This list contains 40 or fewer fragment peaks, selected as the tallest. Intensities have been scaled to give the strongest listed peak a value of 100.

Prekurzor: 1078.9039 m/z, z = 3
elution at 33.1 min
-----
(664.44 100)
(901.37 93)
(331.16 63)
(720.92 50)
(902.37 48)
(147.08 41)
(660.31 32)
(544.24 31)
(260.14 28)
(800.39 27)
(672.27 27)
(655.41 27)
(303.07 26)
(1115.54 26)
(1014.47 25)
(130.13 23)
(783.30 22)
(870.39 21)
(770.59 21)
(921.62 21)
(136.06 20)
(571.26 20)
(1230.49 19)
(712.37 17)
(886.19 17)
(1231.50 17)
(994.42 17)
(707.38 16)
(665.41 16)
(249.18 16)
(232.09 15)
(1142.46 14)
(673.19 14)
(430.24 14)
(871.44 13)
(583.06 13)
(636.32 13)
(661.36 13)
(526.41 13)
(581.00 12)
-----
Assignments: 147.08: y_1 +K; 260.14: y_2 +I; 331.16: y_3 +A; 430.24: y_4 +V; 544.24: y_5 +N; 672.27: y_6 +Q; 800.39: y_7 +Q; 901.37: y_8 +T; 1115.54: y_10 +TI; 1230.49: y_11 +D; 660.31: b_5; 870.39: b_7 +PI; 1142.46: b_11; 664.44: b_13²⁺ +QG; 720.92: b_14²⁺ +I; 770.59: b_15²⁺ +V; 886.19: b_17²⁺ +C(cam)A; 921.62: b_18²⁺ +A; 783.30: y_7-NH3; 994.42: b_19-NH3²⁺ or b_19-H2O²⁺; 1014.47: y_9 or b_9; 136.06: imm. Y; 661.36: b_5 isotope; 673.19: y_6 isotope; 871.44: b_7 isotope; 902.37: y_8 isotope; 1231.50: y_11 isotope
Best match: YINLRPIGSGAQGIVC(cam)AAYDTITQQNVAIK
Estimated probability: 0.99
Modified residues: carbamidomethylation on C16
Formula: C142H232N40O44S
Precursor error: +1.0 ppm
Matched intensity: 78%
Protein: Stress-activated protein kinase JNK (bsk, P92208)
Protein positions: 24-53
Organism: Drosophila melanogaster
Precursor neutral mass: 3233.690 Da

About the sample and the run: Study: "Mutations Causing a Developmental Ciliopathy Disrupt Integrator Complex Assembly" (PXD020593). The study covers Drosophila melanogaster and Homo sapiens. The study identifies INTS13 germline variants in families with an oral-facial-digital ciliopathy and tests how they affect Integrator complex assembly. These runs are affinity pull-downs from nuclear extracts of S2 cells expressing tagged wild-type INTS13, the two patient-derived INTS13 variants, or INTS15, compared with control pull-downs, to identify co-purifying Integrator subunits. Sample details: strain: S2. Protease for the digest: trypsin. The instrument was Orbitrap Fusion. Expect fragment mass errors of up to 0.5 m/z.